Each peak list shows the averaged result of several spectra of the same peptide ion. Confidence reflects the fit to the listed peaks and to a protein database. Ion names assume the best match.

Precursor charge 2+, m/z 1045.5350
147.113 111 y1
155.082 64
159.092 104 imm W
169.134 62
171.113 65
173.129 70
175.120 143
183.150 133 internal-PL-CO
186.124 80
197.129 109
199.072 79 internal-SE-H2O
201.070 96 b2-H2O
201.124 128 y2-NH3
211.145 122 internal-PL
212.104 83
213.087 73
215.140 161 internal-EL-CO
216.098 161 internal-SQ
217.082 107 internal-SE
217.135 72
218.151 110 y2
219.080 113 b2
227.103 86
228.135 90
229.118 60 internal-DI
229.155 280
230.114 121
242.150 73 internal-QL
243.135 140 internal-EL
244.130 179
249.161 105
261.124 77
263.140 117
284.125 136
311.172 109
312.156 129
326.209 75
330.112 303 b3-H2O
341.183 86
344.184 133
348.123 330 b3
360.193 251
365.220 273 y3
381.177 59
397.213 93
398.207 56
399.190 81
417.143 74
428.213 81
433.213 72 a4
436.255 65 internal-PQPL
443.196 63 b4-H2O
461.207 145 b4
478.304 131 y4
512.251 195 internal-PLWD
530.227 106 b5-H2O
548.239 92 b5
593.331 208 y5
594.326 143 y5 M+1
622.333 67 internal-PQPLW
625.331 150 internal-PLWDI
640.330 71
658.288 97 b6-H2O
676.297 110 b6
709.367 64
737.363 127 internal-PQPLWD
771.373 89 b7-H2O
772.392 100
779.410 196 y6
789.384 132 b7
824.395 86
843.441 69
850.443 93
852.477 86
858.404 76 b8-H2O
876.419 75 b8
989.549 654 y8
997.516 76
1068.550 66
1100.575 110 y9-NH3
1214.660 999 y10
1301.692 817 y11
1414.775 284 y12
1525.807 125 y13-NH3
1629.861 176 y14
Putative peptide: MSELSQLSPQPLWDIFAK 99%
Calculated monoisotopic mass: 2089.0554 Da | Matched intensity: 67% | Bond coverage: 14 of 17 | From protein: Cytosol non-specific dipeptidase (pepD, P15288) | Protein positions: 1-18 | Organism: Escherichia coli

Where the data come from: Sample from Escherichia coli. Method used for fragmentation: HCD.